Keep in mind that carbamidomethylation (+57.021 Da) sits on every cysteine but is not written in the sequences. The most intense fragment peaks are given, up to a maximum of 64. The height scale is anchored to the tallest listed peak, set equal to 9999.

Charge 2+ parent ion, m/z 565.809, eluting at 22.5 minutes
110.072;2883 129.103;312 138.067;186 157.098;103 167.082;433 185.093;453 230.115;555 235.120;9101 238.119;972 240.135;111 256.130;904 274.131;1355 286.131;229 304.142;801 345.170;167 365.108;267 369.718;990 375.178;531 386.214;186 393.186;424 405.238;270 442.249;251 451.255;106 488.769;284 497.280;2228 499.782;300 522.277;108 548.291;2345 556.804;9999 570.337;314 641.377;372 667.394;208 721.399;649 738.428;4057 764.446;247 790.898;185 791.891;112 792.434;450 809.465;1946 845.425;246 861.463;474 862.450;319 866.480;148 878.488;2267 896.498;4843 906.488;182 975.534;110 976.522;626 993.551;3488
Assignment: HPSAPAALRPN
Match probability: 0.99
Mods: none
Calculated monoisotopic mass: 1129.5992 Da
Backbone bonds with an ion: 9 of 10
Source protein: E3 ubiquitin-protein ligase TRIM4 (TRIM4, Q9C037)
Location: 54-64
Measured neutral mass: 1129.603 Da
Peak labels: 556.804 = prec-H2O++, 235.120 = b2, 896.498 = y9, 738.428 = y7, 993.551 = y10, 110.072 = imm H, 878.488 = y9-H2O, 497.280 = y10++, 809.465 = y8, 369.718 = y7++, 238.119 = PSA-H2O internal, 256.130 = PSA internal, 304.142 = b3-H2O, 721.399 = y7-NH3, 976.522 = y10-NH3, 230.115 = y2, 375.178 = b4-H2O, 185.093 = PS internal, 792.434 = y8-NH3, 167.082 = PS-H2O internal, 393.186 = b4, 641.377 = y6, 570.337 = y5, 499.782 = b10++, 488.769 = y10-NH3++, 405.238 = y8++, 442.249 = b9-H2O++, 386.214 = y3, 240.135 = APA internal, 975.534 = y10-H2O, 451.255 = b9++, 157.098 = PS-CO internal

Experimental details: The biological source of the sample is Homo sapiens. Fragmentation type: HCD.